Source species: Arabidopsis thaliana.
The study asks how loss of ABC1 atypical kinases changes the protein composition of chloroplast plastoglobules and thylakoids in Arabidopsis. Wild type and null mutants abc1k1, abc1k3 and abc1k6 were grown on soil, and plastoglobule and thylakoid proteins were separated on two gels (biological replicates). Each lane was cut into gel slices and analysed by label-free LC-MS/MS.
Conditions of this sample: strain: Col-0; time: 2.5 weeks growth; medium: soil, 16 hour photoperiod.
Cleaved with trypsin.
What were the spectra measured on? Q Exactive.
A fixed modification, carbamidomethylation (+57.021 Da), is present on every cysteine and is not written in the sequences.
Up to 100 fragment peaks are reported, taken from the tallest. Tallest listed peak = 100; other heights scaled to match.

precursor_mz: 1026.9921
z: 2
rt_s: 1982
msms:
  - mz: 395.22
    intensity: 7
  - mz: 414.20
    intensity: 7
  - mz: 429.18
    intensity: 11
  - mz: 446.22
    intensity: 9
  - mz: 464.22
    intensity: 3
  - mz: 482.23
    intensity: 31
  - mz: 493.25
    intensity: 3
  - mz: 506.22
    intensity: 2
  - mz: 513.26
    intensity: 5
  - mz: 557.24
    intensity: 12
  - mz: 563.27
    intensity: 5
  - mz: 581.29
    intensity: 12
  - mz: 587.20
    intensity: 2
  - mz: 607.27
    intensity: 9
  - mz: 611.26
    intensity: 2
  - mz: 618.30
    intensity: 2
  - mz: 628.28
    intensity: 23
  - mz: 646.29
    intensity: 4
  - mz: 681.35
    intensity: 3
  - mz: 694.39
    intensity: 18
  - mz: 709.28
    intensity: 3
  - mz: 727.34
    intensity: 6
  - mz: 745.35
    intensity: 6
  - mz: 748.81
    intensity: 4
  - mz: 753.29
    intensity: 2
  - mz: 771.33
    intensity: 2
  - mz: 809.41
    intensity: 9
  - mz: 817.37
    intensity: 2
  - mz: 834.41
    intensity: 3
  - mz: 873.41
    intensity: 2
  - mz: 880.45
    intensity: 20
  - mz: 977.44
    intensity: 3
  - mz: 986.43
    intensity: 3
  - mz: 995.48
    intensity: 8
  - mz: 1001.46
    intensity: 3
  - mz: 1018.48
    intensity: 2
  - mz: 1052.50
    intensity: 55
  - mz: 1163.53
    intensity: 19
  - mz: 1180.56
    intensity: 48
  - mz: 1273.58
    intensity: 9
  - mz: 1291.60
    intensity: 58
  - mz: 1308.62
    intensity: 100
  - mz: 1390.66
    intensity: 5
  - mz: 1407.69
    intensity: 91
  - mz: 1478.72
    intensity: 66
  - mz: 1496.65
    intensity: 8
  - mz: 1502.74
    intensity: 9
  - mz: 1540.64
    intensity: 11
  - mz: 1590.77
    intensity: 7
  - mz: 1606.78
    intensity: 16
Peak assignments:
ion	m/z
y4	482.23
y5 +V	581.29
y6 +L	694.39
y7 +D	809.41
y8 +A	880.45
y9 +D	995.48
y10 +G	1052.50
y11 +Q	1180.56
y12 +Q	1308.62
y13 +V	1407.69
y14 +A	1478.72
y15 +Q	1606.78
b6	646.29
b7 +V	745.35
b8 +Q	873.41
b9 +Q	1001.46
y4-H2O	464.22
y11-NH3	1163.53
y12-NH3	1291.60
y13-NH3	1390.66
b4-H2O	429.18
b5-H2O	557.24
b6-H2O	628.28
b7-H2O	727.34
a6	618.30
parent-NH3++	1018.48
Best match: ELGM[+15.9949]QAVQQGDADLVSYGR
Estimated probability: 99%
Next best: -
Modified residues: oxidation on M4
Formula: C85H137N25O32S
Theoretical neutral mass: 2051.9582 Da
Precursor mass error: +5.6 ppm
Bonds covered: 12 of 18
Precursor neutral mass: 2051.970 Da